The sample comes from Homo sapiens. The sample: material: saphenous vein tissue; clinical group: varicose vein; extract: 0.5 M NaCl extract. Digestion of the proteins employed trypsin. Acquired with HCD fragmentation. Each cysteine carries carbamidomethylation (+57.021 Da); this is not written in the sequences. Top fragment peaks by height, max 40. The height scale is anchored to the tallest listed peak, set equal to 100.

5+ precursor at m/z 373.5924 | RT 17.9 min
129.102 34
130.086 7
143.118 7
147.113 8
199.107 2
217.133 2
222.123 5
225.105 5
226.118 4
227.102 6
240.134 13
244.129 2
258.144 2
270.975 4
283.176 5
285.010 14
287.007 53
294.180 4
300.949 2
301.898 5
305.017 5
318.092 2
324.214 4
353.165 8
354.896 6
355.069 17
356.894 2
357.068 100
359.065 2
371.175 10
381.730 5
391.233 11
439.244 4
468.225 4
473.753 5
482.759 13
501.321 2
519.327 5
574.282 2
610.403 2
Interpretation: QKMPEDGLSDDKKPFK at M+1
Chance of being right: 85%
Modified residues: none | Molecular formula: C81H131N21O27S | Monoisotopic mass: 1861.9244 Da | Share of listed intensity explained: 34% | Bond coverage: 8 of 15 | Taxon: Homo sapiens | Observed mass: 1862.926 Da (M+1 peak) | Order taken from the database: Q1-L8
Labelled peaks: 129.102 -> y1-H2O; 130.086 -> y1-NH3; 147.113 -> y1; 240.134 -> b2-NH3; 258.144 -> GLS internal; 294.180 -> y2; 318.092 -> SDD internal; 324.214 -> y5++; 371.175 -> b3-NH3; 381.730 -> y6++; 391.233 -> y3; 439.244 -> y7++; 468.225 -> b4-NH3; 473.753 -> y8-H2O++; 482.759 -> y8++; 501.321 -> y4-H2O; 519.327 -> y4